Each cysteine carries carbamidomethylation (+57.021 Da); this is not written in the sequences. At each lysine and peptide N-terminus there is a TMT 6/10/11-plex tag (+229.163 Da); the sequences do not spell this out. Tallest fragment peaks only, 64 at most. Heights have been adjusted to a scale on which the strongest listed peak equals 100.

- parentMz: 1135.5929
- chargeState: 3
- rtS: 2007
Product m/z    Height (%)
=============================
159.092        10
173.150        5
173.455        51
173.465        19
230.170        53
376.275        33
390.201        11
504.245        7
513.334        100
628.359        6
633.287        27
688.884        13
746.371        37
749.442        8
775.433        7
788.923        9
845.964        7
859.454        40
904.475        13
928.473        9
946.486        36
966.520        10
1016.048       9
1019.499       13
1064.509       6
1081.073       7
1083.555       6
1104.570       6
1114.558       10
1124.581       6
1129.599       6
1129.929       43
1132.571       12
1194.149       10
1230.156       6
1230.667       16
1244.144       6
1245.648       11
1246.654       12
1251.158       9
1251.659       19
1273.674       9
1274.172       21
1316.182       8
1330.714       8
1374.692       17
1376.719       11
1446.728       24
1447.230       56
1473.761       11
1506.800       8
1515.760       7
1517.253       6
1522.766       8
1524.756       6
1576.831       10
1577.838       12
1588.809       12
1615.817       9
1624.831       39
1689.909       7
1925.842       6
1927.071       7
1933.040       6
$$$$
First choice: CNELLSWLEVNQLAEKDEFDHK [99%]
Elemental formula: C143[13C]12H241N34[15N]3O46S
Precursor error: -3.6 ppm
Matched intensity: 74%
Bond coverage: 19 of 21
From protein: Heat shock 70 kDa protein 1-like (HSPA1L, P34931)
Observed mass: 3403.757 Da
Peak labels: 376.275 y1 +K, 513.334 y2 +H, 628.359 y3 +D, 775.433 y4 +F, 904.475 y5 +E, 1019.499 y6 +D, 688.884 y7^2 +K, 1576.831 y9 +AE, 788.923 y9^2, 1689.909 y10 +L, 966.520 y12^2 +NQ, 1016.048 y13^2 +V, 1230.156 y16^2 +WLE, 1273.674 y17^2 +S, 390.201 b1 +C, 504.245 b2 +N, 633.287 b3 +E, 746.371 b4 +L, 859.454 b5 +L, 946.486 b6 +S, 1132.571 b7 +W, 1245.648 b8 +L, 1374.692 b9 +E, 1473.761 b10 +V, 1251.158 b17^2, 1446.728 b20^2 +EFD, 928.473 b6-H2O, 1114.558 b7-H2O, 1104.570 a7, 1129.599 p-H2O^3, 1129.929 p-NH3^3, 159.092 imm(W), 230.170 cleaved tag, 1230.667 y16^2 13C, 1246.654 b8 13C, 1251.659 b17^2 13C, 1274.172 y17^2 13C, 1447.230 b20^2 13C, 1577.838 y9 13C

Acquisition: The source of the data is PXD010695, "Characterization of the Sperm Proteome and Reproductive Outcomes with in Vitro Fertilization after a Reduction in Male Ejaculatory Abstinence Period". The specimen is from Homo sapiens. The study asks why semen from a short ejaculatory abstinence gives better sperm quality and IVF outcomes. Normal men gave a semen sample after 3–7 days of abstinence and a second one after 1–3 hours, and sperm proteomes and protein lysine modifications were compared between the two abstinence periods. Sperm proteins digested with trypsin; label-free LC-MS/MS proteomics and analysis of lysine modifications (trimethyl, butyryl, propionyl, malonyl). The sample: material: sperm from semen; clinical group: normal. Enzyme: trypsin. Precursors were fragmented using HCD; instrument: Orbitrap Fusion.